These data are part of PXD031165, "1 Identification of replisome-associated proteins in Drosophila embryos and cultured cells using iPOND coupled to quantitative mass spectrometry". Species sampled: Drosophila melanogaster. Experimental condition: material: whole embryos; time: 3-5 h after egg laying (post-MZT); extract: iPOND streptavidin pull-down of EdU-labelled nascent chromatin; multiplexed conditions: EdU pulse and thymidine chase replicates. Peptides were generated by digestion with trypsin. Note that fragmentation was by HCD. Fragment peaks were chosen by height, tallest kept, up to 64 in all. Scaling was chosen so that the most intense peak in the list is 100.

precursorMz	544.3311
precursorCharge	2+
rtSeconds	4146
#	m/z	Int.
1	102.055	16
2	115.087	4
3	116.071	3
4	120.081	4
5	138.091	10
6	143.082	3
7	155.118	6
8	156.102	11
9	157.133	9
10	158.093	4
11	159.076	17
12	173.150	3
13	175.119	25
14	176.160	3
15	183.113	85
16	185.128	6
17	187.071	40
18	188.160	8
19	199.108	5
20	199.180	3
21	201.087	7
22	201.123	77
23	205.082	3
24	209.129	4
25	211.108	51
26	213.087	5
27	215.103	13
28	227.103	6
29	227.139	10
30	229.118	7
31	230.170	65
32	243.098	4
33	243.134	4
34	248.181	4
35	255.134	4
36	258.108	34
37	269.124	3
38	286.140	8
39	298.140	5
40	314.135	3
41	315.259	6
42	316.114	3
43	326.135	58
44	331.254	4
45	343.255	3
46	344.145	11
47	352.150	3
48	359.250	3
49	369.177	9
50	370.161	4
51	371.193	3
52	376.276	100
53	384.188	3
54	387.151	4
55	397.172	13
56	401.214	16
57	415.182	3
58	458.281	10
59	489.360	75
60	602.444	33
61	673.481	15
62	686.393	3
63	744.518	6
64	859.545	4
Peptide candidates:
1. EVDAALLK[+229.1629]: 99%
Backbone bonds with an ion: 6 of 7 | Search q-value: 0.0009 | From protein: Large ribosomal subunit protein eL6 (RpL6, Q9V9W3) | Residues: 223-230 | Organism: Drosophila melanogaster
Annotation:
a1	102.055
int. AA-CO	115.087
int. AA	143.082
int. AL-CO	157.133
int. DA-CO	159.076
int. AL	185.128
int. DA	187.071
a2	201.123
b2-H2O	211.108
int. VD	215.103
b2	229.118
tag ion	230.170
int. DAA	258.108
int. VDA	286.140
b3-H2O	326.135
b3	344.145
y1-NH3	359.250
int. DAAL	371.193
y1	376.276
b4-H2O	397.172
b4	415.182
y2	489.360
y3	602.444
y4	673.481
y5	744.518
y6	859.545